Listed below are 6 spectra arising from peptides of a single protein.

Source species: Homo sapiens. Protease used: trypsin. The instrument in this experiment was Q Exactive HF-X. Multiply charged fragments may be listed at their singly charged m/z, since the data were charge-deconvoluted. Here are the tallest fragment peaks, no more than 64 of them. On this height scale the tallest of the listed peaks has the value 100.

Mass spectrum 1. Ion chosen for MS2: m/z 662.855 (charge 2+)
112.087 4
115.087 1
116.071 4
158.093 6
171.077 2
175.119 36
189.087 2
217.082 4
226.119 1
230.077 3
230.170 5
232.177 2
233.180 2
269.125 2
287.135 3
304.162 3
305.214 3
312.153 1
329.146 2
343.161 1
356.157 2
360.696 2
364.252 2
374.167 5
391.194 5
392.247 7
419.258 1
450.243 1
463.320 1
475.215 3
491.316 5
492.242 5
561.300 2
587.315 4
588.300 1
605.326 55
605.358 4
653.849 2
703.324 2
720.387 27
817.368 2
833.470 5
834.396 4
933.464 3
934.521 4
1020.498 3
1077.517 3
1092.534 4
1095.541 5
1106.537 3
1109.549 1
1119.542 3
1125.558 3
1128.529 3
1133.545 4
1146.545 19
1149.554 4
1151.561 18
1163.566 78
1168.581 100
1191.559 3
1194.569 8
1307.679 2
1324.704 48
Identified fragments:
175.119	y1
304.162	y2
391.194	y3
492.242	y4
605.326	y5
834.396	y7
933.464	y8
392.247	b1
491.316	b2
605.358	b3
720.387	b4
833.470	b5
934.521	b6
158.093	y1-NH3
287.135	y2-NH3
374.167	y3-NH3
475.215	y4-NH3
587.315	y5-H2O
588.300	y5-NH3
703.324	y6-NH3
817.368	y7-NH3
364.252	a1
463.320	a2
653.849	parent-H2O^2
1324.704	parent
329.146	internal VND
343.161	internal NDL
112.087	immonium R-NH3
305.214	cleaved tag
Assignment: [TMTpro]-SVNDLTSQ[Deamidated]R 0.99

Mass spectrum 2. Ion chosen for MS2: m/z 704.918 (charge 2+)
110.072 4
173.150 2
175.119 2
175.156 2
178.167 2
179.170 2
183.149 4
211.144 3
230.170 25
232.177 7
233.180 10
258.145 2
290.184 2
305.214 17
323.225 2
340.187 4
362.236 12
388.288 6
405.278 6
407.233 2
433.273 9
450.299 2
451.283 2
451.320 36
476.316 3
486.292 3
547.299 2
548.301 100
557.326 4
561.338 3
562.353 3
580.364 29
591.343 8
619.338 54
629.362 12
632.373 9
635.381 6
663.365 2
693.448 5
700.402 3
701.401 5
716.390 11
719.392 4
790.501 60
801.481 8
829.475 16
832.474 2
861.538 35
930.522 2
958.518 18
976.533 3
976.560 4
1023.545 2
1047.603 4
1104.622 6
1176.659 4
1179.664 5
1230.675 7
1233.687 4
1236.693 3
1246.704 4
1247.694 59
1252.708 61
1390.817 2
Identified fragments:
451.320	y1
580.364	y2
693.448	y3
790.501	y4
861.538	y5
976.560	y6
1047.603	y7
362.236	b1
433.273	b2
548.301	b3
619.338	b4
716.390	b5
829.475	b6
958.518	b7
562.353	y2-H2O
405.278	a2
591.343	a4
801.481	a6
930.522	a7
183.149	internal PI-CO
211.144	internal PI
340.187	internal PIE
305.214	cleaved tag
Assignment: [TMTpro]-GADAPIEK[TMTpro] 0.99

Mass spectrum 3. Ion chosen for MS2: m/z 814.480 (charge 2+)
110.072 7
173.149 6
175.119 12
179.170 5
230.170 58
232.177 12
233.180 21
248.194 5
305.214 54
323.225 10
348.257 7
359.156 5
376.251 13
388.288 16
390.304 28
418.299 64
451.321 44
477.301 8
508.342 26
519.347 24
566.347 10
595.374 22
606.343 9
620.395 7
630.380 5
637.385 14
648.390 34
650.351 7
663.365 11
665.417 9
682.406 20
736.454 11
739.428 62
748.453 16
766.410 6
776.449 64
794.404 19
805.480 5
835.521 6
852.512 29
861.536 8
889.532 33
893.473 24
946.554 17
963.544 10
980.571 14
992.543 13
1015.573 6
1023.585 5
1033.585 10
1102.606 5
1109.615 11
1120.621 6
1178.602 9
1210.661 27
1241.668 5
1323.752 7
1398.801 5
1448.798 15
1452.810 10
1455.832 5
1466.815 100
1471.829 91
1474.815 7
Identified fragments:
451.321	y1
508.342	y2
595.374	y3
682.406	y4
739.428	y5
852.512	y6
980.571	y7
1109.615	y8
1210.661	y9
418.299	b1
519.347	b2
648.390	b3
776.449	b4
889.532	b5
946.554	b6
1033.585	b7
1120.621	b8
963.544	y7-NH3
630.380	b3-H2O
1015.573	b7-H2O
1102.606	b8-H2O
390.304	a1
620.395	a3
748.453	a4
861.536	a5
805.480	parent-H2O^2
359.156	internal TEQ
305.214	cleaved tag
Assignment: [TMTpro]-LTEQLGSSGK[TMTpro] 0.99

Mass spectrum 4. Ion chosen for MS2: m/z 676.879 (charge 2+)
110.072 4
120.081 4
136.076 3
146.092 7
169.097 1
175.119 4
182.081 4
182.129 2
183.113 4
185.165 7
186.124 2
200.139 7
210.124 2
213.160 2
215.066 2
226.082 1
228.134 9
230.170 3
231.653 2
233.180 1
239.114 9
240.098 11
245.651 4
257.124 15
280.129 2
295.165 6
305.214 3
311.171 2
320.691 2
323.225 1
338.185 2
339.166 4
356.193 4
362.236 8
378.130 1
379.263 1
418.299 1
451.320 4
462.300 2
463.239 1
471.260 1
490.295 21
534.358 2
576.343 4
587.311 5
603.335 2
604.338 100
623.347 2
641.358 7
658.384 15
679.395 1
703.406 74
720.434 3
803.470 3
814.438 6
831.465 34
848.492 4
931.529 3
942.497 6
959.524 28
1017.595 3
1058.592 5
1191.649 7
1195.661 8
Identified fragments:
182.081	y1
295.165	y2
362.236	b1
490.295	b2
604.338	b3
703.406	b4
831.465	b5
959.524	b6
1058.592	b7
587.311	b3-NH3
814.438	b5-NH3
942.497	b6-NH3
462.300	a2
576.343	a3
803.470	a5
931.529	a6
185.165	internal VI-CO
200.139	internal VQ-CO
213.160	internal VI
228.134	internal VQ
257.124	internal QQ
356.193	internal VQQ
136.076	immonium Y
305.214	cleaved tag
Assignment: [TMTpro]-GQNVQQVIY 0.99

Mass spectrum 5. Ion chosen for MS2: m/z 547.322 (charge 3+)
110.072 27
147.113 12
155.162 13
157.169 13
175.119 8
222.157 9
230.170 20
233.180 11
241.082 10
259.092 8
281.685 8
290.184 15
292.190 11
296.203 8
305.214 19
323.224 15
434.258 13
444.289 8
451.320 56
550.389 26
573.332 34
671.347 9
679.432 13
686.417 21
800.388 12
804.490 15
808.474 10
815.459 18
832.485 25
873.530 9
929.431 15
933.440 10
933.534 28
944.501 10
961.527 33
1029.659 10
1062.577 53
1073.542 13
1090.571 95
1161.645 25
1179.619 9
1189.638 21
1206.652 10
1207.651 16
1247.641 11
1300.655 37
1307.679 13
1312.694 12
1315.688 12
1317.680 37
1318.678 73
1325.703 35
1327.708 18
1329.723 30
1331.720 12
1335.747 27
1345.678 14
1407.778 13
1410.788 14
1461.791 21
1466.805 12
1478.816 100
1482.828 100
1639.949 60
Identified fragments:
451.320	y1
550.389	y2
679.432	y3
808.474	y4
832.485	b4
961.527	b5
1090.571	b6
1189.638	b7
573.332	b2-NH3
686.417	b3-NH3
815.459	b4-NH3
944.501	b5-NH3
1073.542	b6-NH3
804.490	a4
933.534	a5
1062.577	a6
1161.645	a7
1639.949	parent
305.214	cleaved tag
Assignment: [TMTpro]-RQ[Deamidated]LEEEVK[TMTpro] 0.98

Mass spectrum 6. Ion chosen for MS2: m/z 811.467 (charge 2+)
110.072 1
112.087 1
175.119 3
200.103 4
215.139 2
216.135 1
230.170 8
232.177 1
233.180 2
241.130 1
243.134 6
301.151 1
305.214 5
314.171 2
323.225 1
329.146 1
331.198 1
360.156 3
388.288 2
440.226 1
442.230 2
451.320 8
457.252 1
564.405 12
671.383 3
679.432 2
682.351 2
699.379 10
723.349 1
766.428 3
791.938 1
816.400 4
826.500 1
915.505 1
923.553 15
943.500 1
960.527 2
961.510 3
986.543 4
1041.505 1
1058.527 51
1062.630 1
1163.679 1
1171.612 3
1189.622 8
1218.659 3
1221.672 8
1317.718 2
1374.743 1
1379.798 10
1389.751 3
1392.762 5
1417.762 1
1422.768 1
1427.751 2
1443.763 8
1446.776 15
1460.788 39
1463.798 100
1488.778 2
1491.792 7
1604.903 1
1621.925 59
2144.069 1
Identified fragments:
451.320	y1
564.405	y2
679.432	y3
826.500	y4
923.553	y5
1379.798	y9
243.134	b2
314.171	b3
442.230	b4
699.379	b6
943.500	b8
1058.527	b9
1171.612	b10
1062.630	y6-NH3
1163.679	y7-NH3
682.351	b6-NH3
1041.505	b9-NH3
215.139	a2
671.383	a6
915.505	a8
1621.925	parent
301.151	internal AQT
329.146	internal EAQ
360.156	internal PFD
457.252	internal AQTR
112.087	immonium R-NH3
305.214	cleaved tag
Assignment: LEAQTRPFDLK[TMTpro] 0.99

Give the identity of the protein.
Myosin-7 (MYH7, P12883).